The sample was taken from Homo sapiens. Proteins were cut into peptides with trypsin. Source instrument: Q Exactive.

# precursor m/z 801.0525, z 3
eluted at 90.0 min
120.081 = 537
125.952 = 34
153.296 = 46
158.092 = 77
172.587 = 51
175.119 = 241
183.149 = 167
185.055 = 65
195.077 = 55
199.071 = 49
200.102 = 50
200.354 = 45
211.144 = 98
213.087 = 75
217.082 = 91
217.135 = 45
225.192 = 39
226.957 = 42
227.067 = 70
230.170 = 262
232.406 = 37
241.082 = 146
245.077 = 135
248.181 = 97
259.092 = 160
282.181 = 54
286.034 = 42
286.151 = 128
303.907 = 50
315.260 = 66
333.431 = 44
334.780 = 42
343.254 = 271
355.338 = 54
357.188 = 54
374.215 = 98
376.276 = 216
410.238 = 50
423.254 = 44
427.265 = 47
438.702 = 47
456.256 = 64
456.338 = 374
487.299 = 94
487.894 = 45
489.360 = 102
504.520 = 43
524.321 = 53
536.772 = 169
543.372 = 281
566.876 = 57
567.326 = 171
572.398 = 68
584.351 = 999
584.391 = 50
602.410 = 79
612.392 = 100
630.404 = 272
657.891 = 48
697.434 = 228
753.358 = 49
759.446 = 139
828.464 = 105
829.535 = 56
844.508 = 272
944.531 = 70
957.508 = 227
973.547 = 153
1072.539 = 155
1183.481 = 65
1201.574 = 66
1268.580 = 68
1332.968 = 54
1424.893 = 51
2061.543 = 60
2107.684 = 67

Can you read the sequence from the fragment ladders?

The precursor at m/z 801.0525, charge 3+, has a neutral mass of 2400.136 Da.

y ladder as read from the C-terminus, with water plus a proton (19.018) as the base:
y1 175.119: +156.101 = R
y3 374.215: +199.096 = possibly A + Q
y4 487.299: +113.084 = L/I
y5 584.351: +97.052 = P
y6 697.434: +113.083 = L/I
y7 844.508: +147.074 = F
y8 973.547: +129.039 = E
From the last y ion to the whole peptide (MH+): 1427.60 = a gap that this step does not resolve

b series | from N-terminus | start H+ (1.007):
b1 343.254: +342.247 = L/I with the terminal +229.16
b2 456.338: +113.084 = L/I
b3 543.372: +87.034 = S
b4 630.404: +87.032 = S
b5 759.446: +129.042 = E

b 759.446 plus y 973.547 differs from the neutral mass plus two protons by 669.16 = a gap that this step does not resolve

Partial sequence: (+229.16)-LLSSE[gap 669.16]EFLPL[gap 199.096]R. Mass does not tell L from I, so L stands for either.

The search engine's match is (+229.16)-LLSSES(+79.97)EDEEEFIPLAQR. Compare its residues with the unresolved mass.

669.16: S(+79.97)EDEE, 669.153 by calculation
199.096: AQ, 199.096 by calculation
Calculated mass 2400.130 Da; observed 2400.136 Da.

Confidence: 0.99
Peak annotations: 120.081 -> immonium F; 158.092 -> y1-NH3; 175.119 -> y1; 183.149 -> internal IP-CO; 199.071 -> internal SE-H2O; 200.102 -> internal AQ; 211.144 -> internal IP; 217.082 -> internal SE; 227.067 -> internal ED-H2O; 230.170 -> whole tag; 241.082 -> internal EE-H2O; 245.077 -> internal ED; 259.092 -> internal EE; 282.181 -> internal PLA; 286.151 -> y2-NH3; 315.260 -> a1; 343.254 -> b1; 357.188 -> y3-NH3; 374.215 -> y3; 410.238 -> internal PLAQ; 456.338 -> b2; 487.299 -> y4; 543.372 -> b3; 567.326 -> y5-NH3; 584.351 -> y5; 602.410 -> a4; 612.392 -> b4-H2O; 630.404 -> b4; 697.434 -> y6; 759.446 -> b5; 828.464 -> b6-H3PO4; 844.508 -> y7; 957.508 -> b7-H3PO4; 973.547 -> y8; 1072.539 -> b8-H3PO4; 1201.574 -> b9-H3PO4